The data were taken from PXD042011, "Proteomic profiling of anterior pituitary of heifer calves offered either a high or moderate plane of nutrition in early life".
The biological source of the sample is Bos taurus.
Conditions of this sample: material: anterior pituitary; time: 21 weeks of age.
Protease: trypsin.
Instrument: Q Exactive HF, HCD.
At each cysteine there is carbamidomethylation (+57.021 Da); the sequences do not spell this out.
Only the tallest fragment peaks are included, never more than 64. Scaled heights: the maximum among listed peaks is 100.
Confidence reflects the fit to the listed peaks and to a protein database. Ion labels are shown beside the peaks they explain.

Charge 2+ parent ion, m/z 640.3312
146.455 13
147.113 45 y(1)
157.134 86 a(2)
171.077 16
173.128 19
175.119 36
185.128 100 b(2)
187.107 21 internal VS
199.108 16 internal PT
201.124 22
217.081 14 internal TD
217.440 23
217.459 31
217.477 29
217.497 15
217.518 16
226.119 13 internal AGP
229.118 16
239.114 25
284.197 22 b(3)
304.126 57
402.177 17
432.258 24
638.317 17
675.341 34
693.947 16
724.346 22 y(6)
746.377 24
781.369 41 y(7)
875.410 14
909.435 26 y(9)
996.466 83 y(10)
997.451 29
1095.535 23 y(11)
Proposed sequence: ALVSGAGPTDTYK (99%)
Precursor error: +1.8 ppm; Intensity explained: 51%; Cleavages seen: 6 of 12; Protein: DNA repair protein XRCC4 (XRCC4, A0AAA9T4X6); Taxon: Bos taurus; Neutral mass: 1278.648 Da; Order not fixed by the main ion series: A1-L2, G5-A6, P8-Y12